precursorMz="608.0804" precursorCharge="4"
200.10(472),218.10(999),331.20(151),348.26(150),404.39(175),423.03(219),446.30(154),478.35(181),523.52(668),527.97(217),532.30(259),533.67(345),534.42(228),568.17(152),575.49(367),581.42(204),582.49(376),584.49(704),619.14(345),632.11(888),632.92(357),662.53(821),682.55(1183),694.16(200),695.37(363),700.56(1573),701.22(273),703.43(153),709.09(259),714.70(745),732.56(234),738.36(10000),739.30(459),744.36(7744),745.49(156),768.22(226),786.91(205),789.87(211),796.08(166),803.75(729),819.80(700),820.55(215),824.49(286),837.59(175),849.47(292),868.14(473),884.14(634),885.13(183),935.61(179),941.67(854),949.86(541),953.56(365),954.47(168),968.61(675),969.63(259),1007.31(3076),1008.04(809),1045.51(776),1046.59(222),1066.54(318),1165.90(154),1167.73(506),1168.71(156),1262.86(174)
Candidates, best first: {"AKMDELRPLIPVLEEYKADAK": "99%"}
Mods: none | Backbone bonds with an ion: 12 of 20 | Neutral mass: 2428.292 Da | Residues whose order the peaks leave open: A1-K2, E5-P8, P11-V12, K17-D19, A20-K21
Peaks accounted for:
- 218.10: y(2)
- 446.30: b(4)
- 527.97: b(9)++
- 532.30: y(5)
- 584.49: b(10)++
- 632.11: y(11)++
- 662.53: y(17)+++
- 682.55: b(12)++
- 695.37: y(6)
- 700.56: y(18)+++
- 744.36: y(19)+++
- 803.75: b(14)++
- 824.49: y(7)
- 868.14: b(15)++
- 941.67: b(8)
- 949.86: b(16)++
- 953.56: y(8)
- 954.47: y(8) isotope
- 1066.54: y(9)
- 1167.73: b(10)
- 1168.71: b(10) isotope

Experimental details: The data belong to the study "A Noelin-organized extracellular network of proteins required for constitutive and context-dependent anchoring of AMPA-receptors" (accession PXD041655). Species listed for the study: Mus musculus and Rattus norvegicus. Sample details: method: Orbitrap Elite, nanoLC-MS/MS, CID top-10, positive; genotype: wild type; treatment: affinity purification with anti-His-tag antibody. Proteins were cut into peptides with trypsin. Fragmentation by CID. Low-resolution MS/MS; allow 0.5 m/z on fragment masses.